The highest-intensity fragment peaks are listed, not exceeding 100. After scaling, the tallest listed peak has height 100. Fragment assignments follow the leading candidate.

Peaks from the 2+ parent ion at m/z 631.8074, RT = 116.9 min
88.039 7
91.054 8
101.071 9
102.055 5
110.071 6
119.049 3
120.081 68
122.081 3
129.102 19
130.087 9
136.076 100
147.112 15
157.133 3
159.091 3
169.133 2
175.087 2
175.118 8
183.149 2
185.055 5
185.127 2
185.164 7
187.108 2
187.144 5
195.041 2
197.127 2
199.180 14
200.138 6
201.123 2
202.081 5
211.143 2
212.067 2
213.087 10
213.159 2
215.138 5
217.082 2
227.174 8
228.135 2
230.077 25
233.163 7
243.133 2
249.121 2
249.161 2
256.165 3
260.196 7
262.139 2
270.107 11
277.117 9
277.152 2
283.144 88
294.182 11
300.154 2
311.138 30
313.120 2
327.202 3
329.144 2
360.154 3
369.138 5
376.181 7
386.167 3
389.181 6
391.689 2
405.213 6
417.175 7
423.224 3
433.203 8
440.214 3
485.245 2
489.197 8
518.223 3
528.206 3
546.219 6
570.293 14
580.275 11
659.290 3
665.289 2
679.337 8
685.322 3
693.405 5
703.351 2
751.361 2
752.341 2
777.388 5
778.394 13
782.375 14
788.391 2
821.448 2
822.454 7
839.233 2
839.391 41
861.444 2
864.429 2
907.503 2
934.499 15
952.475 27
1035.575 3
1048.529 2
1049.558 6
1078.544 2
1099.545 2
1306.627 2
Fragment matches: 136.08 = imm Y; 283.14 = a2; 120.08 = imm F; 839.39 = y7; 311.14 = b2; 952.48 = y8; 129.10 = y1-H2O; 147.11 = y1; 782.38 = y6; 570.29 = y4; 294.18 = y2; 270.11 = int GPD; 213.09 = int PD; 130.09 = y1-NH3; 277.12 = int FE; 489.20 = int PDFE; 88.04 = imm D; 417.18 = int GPDF; 405.21 = y3-H2O; 102.06 = imm E; 423.22 = y3; 685.32 = y5; 360.15 = int PDF; 249.12 = int FE-CO; 277.15 = y2-NH3; 1099.55 = y9; 391.69 = y6++
Peptide matches:
* YFIGPDFEFK (near certain, 99%)
Theoretical neutral mass: 1261.6019 Da
Precursor error: -1.3 ppm
Cleavages seen: 9 of 9
Observed mass: 1261.600 Da

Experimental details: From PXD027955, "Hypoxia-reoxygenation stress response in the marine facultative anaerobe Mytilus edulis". The biological source of the sample is Mytilus edulis. The sample: material: digestive gland mitochondria; extract: phosphoprotein enrichment; treatment: hypoxia-reoxygenation (10 min anoxia, 15 min reoxygenation). Proteins were cut into peptides with trypsin. The instrument in this experiment was Q Exactive.